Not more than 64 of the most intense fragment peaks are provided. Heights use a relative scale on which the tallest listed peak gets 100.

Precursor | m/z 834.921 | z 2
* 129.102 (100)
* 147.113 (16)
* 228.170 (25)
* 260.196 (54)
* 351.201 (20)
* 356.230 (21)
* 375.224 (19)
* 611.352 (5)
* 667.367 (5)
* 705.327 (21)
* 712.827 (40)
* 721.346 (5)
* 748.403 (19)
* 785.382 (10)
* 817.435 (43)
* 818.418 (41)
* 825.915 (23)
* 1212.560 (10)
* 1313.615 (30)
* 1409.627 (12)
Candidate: VKQTSFDDHHVDIK (confidence 99%)
Modifications: none; Formula: C73H113N21O24; Theoretical neutral mass: 1667.8267 Da; Share of listed intensity explained: 79%; Protein: Acetyl-coenzyme A synthetase 1 (acsA1, Q88EH6); Location: 55-68; Protein's organism: Pseudomonas putida; Observed mass: 1667.827 Da
Peak assignments:
* 129.102 (100) "y1-H2O"
* 147.113 (16) "y1"
* 228.170 (25) "b2"
* 260.196 (54) "y2"
* 351.201 (20) "unassigned"
* 356.230 (21) "b3"
* 375.224 (19) "y3"
* 611.352 (5) "y5"
* 667.367 (5) "unassigned"
* 705.327 (21) "b12^2"
* 712.827 (40) "y12-NH3^2"
* 721.346 (5) "y12^2"
* 748.403 (19) "y6"
* 785.382 (10) "y13^2"
* 817.435 (43) "unassigned"
* 818.418 (41) "unassigned"
* 825.915 (23) "parent-H2O^2"
* 1212.560 (10) "y10"
* 1313.615 (30) "y11"
* 1409.627 (12) "b12"

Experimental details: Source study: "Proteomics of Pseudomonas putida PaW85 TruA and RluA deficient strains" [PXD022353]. Sample from Pseudomonas putida KT2440. The sample: strain: PaW85 (KT2440 isogenic); material: whole cells; genotype: rluA deletion; medium: M9 glucose + casamino acids; time: mid-log phase. The proteins underwent trypsin digestion. For these measurements the instrument was LTQ Orbitrap XL.